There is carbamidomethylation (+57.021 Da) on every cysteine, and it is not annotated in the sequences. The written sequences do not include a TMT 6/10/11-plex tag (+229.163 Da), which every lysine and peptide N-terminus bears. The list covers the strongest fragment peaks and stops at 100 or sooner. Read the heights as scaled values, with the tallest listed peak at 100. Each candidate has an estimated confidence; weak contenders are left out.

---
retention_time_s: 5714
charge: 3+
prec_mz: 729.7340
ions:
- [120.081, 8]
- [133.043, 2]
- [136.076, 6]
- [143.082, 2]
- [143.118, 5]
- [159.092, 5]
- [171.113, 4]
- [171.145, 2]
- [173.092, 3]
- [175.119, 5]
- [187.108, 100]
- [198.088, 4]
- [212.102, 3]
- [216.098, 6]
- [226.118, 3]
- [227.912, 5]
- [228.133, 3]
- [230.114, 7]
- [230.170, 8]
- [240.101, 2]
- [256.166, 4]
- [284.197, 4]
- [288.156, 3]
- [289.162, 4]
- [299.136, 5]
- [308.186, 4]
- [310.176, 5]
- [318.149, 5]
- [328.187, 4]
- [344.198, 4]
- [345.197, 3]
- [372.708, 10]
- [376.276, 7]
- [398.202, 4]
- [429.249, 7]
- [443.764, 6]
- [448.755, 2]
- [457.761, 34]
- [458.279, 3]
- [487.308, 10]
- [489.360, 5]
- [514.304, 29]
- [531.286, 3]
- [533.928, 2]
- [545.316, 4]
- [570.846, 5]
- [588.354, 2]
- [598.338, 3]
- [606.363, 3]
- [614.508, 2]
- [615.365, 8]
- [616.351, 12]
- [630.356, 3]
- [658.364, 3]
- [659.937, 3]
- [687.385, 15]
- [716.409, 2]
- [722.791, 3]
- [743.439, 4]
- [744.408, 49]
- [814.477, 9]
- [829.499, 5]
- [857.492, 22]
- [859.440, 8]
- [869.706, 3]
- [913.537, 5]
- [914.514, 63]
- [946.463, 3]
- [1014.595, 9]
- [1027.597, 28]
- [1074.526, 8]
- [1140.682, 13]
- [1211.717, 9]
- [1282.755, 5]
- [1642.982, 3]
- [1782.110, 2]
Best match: GSLQEDSQVTVAIVLENR, 99%
Formula: C90[13C]4H160N25[15N]O33
Theoretical neutral mass: 2186.1746 Da
Cleavages seen: 14 of 17
Order not fixed by the main ion series: G1-L3, L15-E16
Peak identities: 175.12 -> y1 | 230.17 -> cleaved tag | 284.20 -> internal VAI | 289.16 -> y2 | 487.31 -> b3 | 531.29 -> y4 | 598.34 -> b4-17 | 615.37 -> b4 | 630.36 -> y5 | 716.41 -> a5 | 743.44 -> y6 | 744.41 -> b5 | 814.48 -> y7 | 859.44 -> b6 | 913.54 -> y8 | 946.46 -> b7 | 1014.60 -> y9 | 1074.53 -> b8

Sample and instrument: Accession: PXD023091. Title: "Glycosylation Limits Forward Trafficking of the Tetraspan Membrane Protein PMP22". The sample analysed here came from Homo sapiens. Sample conditions: strain: HEK293; material: cell lysate; treatment: anti-myc co-immunoprecipitation (PMP22 bait); extract: anti-myc immunoprecipitate; method: TMT 6-plex, MudPIT LC-MS/MS. The protease used was trypsin. Which fragmentation method? HCD.